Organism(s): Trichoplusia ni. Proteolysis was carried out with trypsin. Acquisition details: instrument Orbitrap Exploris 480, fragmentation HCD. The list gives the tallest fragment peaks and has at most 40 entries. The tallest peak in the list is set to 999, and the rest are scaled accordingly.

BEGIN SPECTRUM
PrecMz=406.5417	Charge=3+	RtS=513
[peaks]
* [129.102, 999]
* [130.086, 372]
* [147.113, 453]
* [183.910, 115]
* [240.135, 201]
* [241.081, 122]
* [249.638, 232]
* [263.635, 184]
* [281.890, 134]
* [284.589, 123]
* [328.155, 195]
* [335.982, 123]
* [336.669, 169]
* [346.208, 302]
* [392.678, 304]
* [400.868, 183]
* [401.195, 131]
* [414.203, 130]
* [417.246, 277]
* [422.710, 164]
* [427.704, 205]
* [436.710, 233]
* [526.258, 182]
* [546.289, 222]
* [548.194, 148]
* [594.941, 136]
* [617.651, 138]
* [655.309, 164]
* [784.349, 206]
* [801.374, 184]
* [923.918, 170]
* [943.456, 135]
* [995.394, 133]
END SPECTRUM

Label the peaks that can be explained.
147.113 y1 +K
346.208 y3 +AQ
417.246 y4 +A
546.289 y5 +E
336.669 b5^2
801.374 b6 +E
401.195 b6^2
436.710 b7^2 +A
943.456 b8 +A
129.102 y1-H2O
130.086 y1-NH3
526.258 b4-NH3
263.635 b4-NH3^2
655.309 b5-NH3
328.155 b5-NH3^2
784.349 b6-NH3
392.678 b6-NH3^2
427.704 b7-H2O^2
400.868 precursor-NH3^3

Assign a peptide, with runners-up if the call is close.
#1 KREEEEAAQK, probability 99%

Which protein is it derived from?
G-protein-signaling modulator 2 (LOC113504072, A0A7E5WP89), residues 422 to 431.